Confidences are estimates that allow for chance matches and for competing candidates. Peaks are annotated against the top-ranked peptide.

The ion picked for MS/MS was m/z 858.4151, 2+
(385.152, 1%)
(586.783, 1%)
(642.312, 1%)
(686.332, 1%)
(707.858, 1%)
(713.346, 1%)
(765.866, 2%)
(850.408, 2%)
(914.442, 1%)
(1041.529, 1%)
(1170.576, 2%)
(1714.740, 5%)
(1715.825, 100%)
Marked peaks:
y5	642.312
y6	713.346
y9	1041.529
y10	1170.576
y12++	707.858
parent	1715.825
First choice: SVDLMEKAEAHVAC(cam)R - 90%
PTMs: carbamidomethylation on C14 | Theoretical neutral mass: 1714.8131 Da | Share of listed intensity explained: 88% | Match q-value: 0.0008 | Observed mass: 1714.816 Da

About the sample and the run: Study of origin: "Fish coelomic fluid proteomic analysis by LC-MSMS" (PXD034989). Conditions of this sample: organism: Oncorhynchus mykiss. Protease used: trypsin. The data come from timsTOF Pro.